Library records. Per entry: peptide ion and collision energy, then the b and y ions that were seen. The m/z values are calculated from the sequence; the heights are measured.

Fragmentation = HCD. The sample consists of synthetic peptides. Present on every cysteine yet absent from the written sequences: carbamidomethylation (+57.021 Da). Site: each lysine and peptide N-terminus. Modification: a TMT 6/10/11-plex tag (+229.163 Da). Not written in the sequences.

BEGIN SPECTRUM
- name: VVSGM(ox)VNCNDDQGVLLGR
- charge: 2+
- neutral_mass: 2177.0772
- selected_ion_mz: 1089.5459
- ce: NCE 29
742.457 ... 999 [y(7)]
329.239 ... 714 [b(1)]
428.307 ... 571 [b(2)]
857.484 ... 500 [y(8)]
515.339 ... 285 [b(3)]
458.309 ... 214 [y(4)]
1360.627 ... 214 [y(12)]
1436.635 ... 214 [b(11)]
175.119 ... 143 [y(1)]
232.140 ... 143 [y(2)]
572.361 ... 143 [b(4)]
719.396 ... 143 [b(5)]
1246.584 ... 143 [y(11)]
1321.608 ... 143 [b(10)]
1459.696 ... 143 [y(13)]
345.224 ... 71 [y(3)]
614.398 ... 71 [y(6)]
818.464 ... 71 [b(6)]
1750.785 ... 71 [y(16)]
1849.853 ... 71 [y(17)]
END SPECTRUM

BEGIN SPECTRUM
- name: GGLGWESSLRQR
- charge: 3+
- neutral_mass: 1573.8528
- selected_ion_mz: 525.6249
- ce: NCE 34
373.717 ... 999 [y(6)^2]
514.319 ... 719 [b(4)]
175.119 ... 390 [y(1)]
700.398 ... 360 [b(5)]
700.878 ... 230 [b(11)^2]
829.441 ... 200 [b(6)]
457.297 ... 170 [b(3)]
636.849 ... 170 [b(10)^2]
303.178 ... 120 [y(2)]
344.213 ... 70 [b(2)]
330.201 ... 60 [y(5)^2]
438.238 ... 60 [y(7)^2]
559.789 ... 60 [y(9)^2]
644.841 ... 50 [y(11)^2]
286.685 ... 40 [y(4)^2]
287.192 ... 40 [b(1)]
746.427 ... 40 [y(6)]
531.278 ... 30 [y(8)^2]
230.143 ... 20 [y(3)^2]
572.363 ... 20 [y(4)]
616.331 ... 20 [y(10)^2]
659.395 ... 20 [y(5)]
875.469 ... 20 [y(7)]
916.473 ... 20 [b(7)]
1003.505 ... 20 [b(8)]
END SPECTRUM

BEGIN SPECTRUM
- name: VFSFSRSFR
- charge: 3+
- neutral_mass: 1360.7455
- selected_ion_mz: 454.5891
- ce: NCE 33
563.339 ... 999 [b(3)]
175.119 ... 529 [y(1)]
476.307 ... 519 [b(2)]
409.219 ... 509 [y(3)]
517.264 ... 450 [y(8)^2]
329.239 ... 410 [b(1)]
594.324 ... 370 [b(8)^2]
477.274 ... 210 [b(6)^2]
520.790 ... 210 [b(7)^2]
710.407 ... 180 [b(4)]
322.187 ... 130 [y(2)]
326.680 ... 90 [y(5)^2]
443.730 ... 80 [y(7)^2]
400.214 ... 60 [y(6)^2]
797.440 ... 60 [b(5)]
565.320 ... 40 [y(4)]
652.353 ... 40 [y(5)]
283.164 ... 30 [y(4)^2]
END SPECTRUM

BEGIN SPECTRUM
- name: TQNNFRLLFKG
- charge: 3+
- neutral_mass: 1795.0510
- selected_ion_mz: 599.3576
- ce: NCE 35
580.366 ... 999 [y(3)]
495.770 ... 569 [b(6)^2]
693.450 ... 549 [y(4)]
806.534 ... 519 [y(5)]
687.362 ... 490 [b(4)]
433.297 ... 350 [y(2)]
331.218 ... 240 [b(1)]
573.319 ... 230 [b(3)]
733.427 ... 220 [y(10)^2]
459.276 ... 180 [b(2)]
834.431 ... 180 [b(5)]
608.854 ... 120 [b(8)^2]
555.355 ... 100 [y(7)^2]
552.312 ... 90 [b(7)^2]
669.398 ... 90 [y(9)^2]
612.377 ... 50 [y(8)^2]
682.388 ... 50 [b(9)^2]
END SPECTRUM

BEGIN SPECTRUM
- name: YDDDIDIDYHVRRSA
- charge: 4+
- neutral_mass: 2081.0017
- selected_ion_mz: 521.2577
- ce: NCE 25
616.313 ... 999 [y(10)^2]
738.314 ... 529 [b(4)]
558.799 ... 260 [y(9)^2]
502.257 ... 190 [y(8)^2]
444.744 ... 90 [y(7)^2]
623.287 ... 80 [b(3)]
672.855 ... 70 [y(11)^2]
508.260 ... 40 [b(2)]
966.425 ... 40 [b(6)]
411.211 ... 30 [y(10)^3]
851.398 ... 30 [b(5)]
372.868 ... 20 [y(9)^3]
448.905 ... 20 [y(11)^3]
730.368 ... 20 [y(12)^2]
393.234 ... 10 [b(1)]
END SPECTRUM

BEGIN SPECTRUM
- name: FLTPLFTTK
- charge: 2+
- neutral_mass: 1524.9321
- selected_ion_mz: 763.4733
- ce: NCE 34
935.576 ... 999 [y(6)]
591.370 ... 989 [b(3)]
490.323 ... 609 [b(2)]
377.239 ... 599 [b(1)]
1036.624 ... 280 [y(7)]
376.276 ... 270 [y(1)]
578.371 ... 240 [y(3)]
725.440 ... 210 [y(4)]
1149.708 ... 180 [y(8)]
477.323 ... 170 [y(2)]
801.507 ... 140 [b(5)]
948.576 ... 90 [b(6)]
838.524 ... 70 [y(5)]
1049.623 ... 50 [b(7)]
468.292 ... 30 [y(6)^2]
END SPECTRUM

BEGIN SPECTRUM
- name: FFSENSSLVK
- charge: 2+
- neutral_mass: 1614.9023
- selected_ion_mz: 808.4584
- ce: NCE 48
377.239 ... 999 [b(1)]
376.276 ... 669 [y(1)]
524.307 ... 380 [b(2)]
475.344 ... 260 [y(2)]
740.382 ... 220 [b(4)]
611.339 ... 210 [b(3)]
854.425 ... 160 [b(5)]
941.457 ... 120 [b(6)]
588.428 ... 70 [y(3)]
1028.489 ... 70 [b(7)]
675.460 ... 50 [y(4)]
762.492 ... 40 [y(5)]
876.535 ... 20 [y(6)]
1141.573 ... 10 [b(8)]
END SPECTRUM

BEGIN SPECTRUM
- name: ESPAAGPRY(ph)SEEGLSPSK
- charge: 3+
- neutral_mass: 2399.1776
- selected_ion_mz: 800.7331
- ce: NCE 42
560.361 ... 999 [y(3)]
359.213 ... 759 [b(1)]
446.245 ... 509 [b(2)]
376.276 ... 490 [y(1)]
647.393 ... 490 [y(4)]
685.372 ... 390 [b(5)]
614.335 ... 380 [b(4)]
742.393 ... 290 [b(6)]
463.308 ... 270 [y(2)]
817.498 ... 180 [y(6)]
820.861 ... 120 [b(13)^2]
280.684 ... 110 [y(3)^2]
498.277 ... 110 [b(8)^2]
792.351 ... 110 [b(12)^2]
946.541 ... 70 [y(7)]
977.977 ... 60 [y(16)^2]
727.829 ... 50 [b(11)^2]
760.477 ... 50 [y(5)]
543.298 ... 40 [b(3)]
781.377 ... 40 [y(11)^2]
858.414 ... 40 [y(13)^2]
877.403 ... 40 [b(14)^2]
893.932 ... 40 [y(14)^2]
1021.493 ... 40 [y(17)^2]
1162.615 ... 40 [y(9)]
619.792 ... 30 [b(9)^2]
829.903 ... 30 [y(12)^2]
920.919 ... 20 [b(15)^2]
324.200 ... 10 [y(4)^2]
END SPECTRUM

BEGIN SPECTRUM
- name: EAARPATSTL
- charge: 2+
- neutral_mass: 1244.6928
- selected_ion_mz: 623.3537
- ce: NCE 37
557.806 ... 999 [b(9)^2]
887.495 ... 897 [y(9)]
359.213 ... 836 [b(1)]
233.150 ... 754 [y(2)]
589.319 ... 571 [y(6)]
430.250 ... 428 [b(2)]
501.287 ... 428 [b(3)]
507.283 ... 387 [b(8)^2]
657.388 ... 285 [b(4)]
816.457 ... 224 [y(8)]
463.766 ... 204 [b(7)^2]
132.102 ... 184 [y(1)]
413.243 ... 122 [b(6)^2]
320.182 ... 82 [y(3)]
END SPECTRUM

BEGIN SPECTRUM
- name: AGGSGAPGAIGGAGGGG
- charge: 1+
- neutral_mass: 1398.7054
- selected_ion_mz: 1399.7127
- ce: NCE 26
770.379 ... 999 [y(11)]
630.341 ... 909 [b(6)]
968.536 ... 789 [b(10)]
855.452 ... 420 [b(9)]
1153.616 ... 280 [b(13)]
1025.558 ... 180 [b(11)]
1082.579 ... 140 [b(12)]
1099.513 ... 120 [y(16)]
1267.659 ... 110 [b(15)]
1210.638 ... 100 [b(14)]
559.304 ... 90 [b(5)]
784.415 ... 90 [b(8)]
1324.681 ... 90 [b(16)]
502.282 ... 80 [b(4)]
898.438 ... 70 [y(13)]
841.416 ... 60 [y(12)]
727.394 ... 50 [b(7)]
301.207 ... 40 [b(1)]
432.184 ... 40 [y(7)]
545.268 ... 40 [y(8)]
1042.491 ... 40 [y(15)]
358.229 ... 30 [b(2)]
415.250 ... 30 [b(3)]
616.305 ... 20 [y(9)]
985.470 ... 20 [y(14)]
END SPECTRUM

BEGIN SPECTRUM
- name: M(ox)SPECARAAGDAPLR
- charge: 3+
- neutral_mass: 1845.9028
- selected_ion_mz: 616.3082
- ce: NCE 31
456.293 ... 999 [y(4)]
696.316 ... 949 [b(11)^2]
175.119 ... 270 [y(1)]
692.344 ... 240 [y(13)^2]
731.834 ... 220 [b(12)^2]
579.296 ... 160 [y(11)^2]
836.903 ... 140 [b(14)^2]
770.416 ... 120 [y(8)]
735.860 ... 100 [y(14)^2]
628.341 ... 90 [y(6)]
690.333 ... 80 [b(4)]
699.378 ... 80 [y(7)]
539.255 ... 60 [b(7)^2]
385.256 ... 40 [y(3)]
377.206 ... 30 [b(1)]
464.238 ... 30 [b(2)]
780.361 ... 30 [b(13)^2]
571.320 ... 20 [y(5)]
850.364 ... 20 [b(5)]
561.290 ... 10 [b(3)]
END SPECTRUM

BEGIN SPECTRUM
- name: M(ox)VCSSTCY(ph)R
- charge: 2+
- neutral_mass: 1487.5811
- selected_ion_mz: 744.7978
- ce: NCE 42
175.119 ... 999 [y(1)]
853.291 ... 290 [y(6)]
377.206 ... 220 [b(1)]
1112.390 ... 200 [y(8)]
1013.322 ... 170 [y(7)]
418.149 ... 130 [y(2)]
679.227 ... 130 [y(4)]
766.259 ... 130 [y(5)]
578.179 ... 90 [y(3)]
476.274 ... 70 [b(2)]
636.305 ... 60 [b(3)]
END SPECTRUM

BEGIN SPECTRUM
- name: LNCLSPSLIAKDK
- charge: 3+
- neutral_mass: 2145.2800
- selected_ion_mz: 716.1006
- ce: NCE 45
376.276 ... 999 [y(1)]
617.328 ... 749 [b(3)]
817.444 ... 599 [b(5)]
343.254 ... 509 [b(1)]
457.297 ... 490 [b(2)]
730.412 ... 460 [b(4)]
491.303 ... 300 [y(2)]
919.598 ... 290 [y(4)]
1001.529 ... 230 [b(7)]
848.561 ... 150 [y(3)]
1032.682 ... 140 [y(5)]
1114.613 ... 140 [b(8)]
1329.851 ... 130 [y(8)]
665.429 ... 120 [y(8)^2]
460.302 ... 90 [y(4)^2]
765.487 ... 90 [y(10)^2]
1227.697 ... 80 [b(9)]
1416.883 ... 70 [y(9)]
516.845 ... 50 [y(5)^2]
1145.766 ... 50 [y(6)]
1232.798 ... 50 [y(7)]
708.945 ... 40 [y(9)^2]
424.784 ... 30 [y(3)^2]
573.387 ... 30 [y(6)^2]
616.903 ... 30 [y(7)^2]
886.013 ... 30 [b(12)^2]
1298.734 ... 30 [b(10)]
828.500 ... 20 [b(11)^2]
914.497 ... 10 [b(6)]
END SPECTRUM

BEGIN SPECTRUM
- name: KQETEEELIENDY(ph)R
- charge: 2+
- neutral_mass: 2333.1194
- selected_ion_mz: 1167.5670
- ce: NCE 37
418.149 ... 999 [y(2)]
587.428 ... 260 [b(1)]
666.856 ... 240 [b(7)^2]
723.398 ... 210 [b(8)^2]
647.219 ... 180 [y(4)]
1332.705 ... 160 [b(7)]
175.119 ... 150 [y(1)]
844.529 ... 140 [b(3)]
715.487 ... 110 [b(2)]
1002.429 ... 110 [y(7)]
1074.620 ... 110 [b(5)]
1203.662 ... 100 [b(6)]
1445.789 ... 100 [b(8)]
1916.985 ... 100 [b(12)]
889.345 ... 80 [y(6)]
1558.873 ... 80 [b(9)]
533.176 ... 70 [y(3)]
776.261 ... 70 [y(5)]
1687.915 ... 70 [b(10)]
779.940 ... 60 [b(9)^2]
1490.605 ... 60 [y(11)]
945.577 ... 50 [b(4)]
958.996 ... 50 [b(12)^2]
1131.472 ... 50 [y(8)]
1260.514 ... 40 [y(9)]
1080.511 ... 30 [b(13)^2]
1389.557 ... 20 [y(10)]
1619.647 ... 10 [y(12)]
END SPECTRUM